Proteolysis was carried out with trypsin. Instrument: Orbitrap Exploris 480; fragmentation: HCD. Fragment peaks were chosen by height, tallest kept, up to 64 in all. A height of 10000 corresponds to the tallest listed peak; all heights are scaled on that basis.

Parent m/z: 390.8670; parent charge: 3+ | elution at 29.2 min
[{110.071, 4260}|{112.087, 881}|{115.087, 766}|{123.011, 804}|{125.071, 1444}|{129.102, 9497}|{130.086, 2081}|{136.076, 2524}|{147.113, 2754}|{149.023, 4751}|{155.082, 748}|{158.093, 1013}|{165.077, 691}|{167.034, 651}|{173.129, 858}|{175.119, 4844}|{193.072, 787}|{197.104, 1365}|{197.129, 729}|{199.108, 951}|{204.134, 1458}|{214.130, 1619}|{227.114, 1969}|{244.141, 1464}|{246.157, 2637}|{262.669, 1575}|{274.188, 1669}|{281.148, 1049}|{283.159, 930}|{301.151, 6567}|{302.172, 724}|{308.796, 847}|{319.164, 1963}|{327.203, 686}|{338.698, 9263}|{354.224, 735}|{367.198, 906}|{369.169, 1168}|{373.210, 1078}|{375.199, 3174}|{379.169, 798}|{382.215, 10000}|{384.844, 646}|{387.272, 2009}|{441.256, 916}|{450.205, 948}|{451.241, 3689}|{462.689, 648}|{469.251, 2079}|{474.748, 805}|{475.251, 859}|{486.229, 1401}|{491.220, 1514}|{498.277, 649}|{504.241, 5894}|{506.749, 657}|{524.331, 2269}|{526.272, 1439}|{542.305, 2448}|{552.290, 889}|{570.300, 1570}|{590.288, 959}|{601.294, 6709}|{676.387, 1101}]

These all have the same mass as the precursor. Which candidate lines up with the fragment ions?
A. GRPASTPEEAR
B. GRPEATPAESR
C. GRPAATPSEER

Candidate A: GRPASTPEEAR.

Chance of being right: 99%
Labelled peaks: 112.087 [immonium R-NH3], 158.093 [y_1-NH3+], 175.119 [y_1+], 197.104 [b_2-NH3+], 214.130 [b_2+], 246.157 [y_2+], 301.151 [y_5++], 375.199 [y_3+], 441.256 [a_5+], 451.241 [b_5-H2O+], 469.251 [b_5+], 486.229 [y_4-H2O+], 504.241 [y_4+], 542.305 [a_6+], 552.290 [b_6-H2O+], 570.300 [b_6+], 601.294 [y_5+]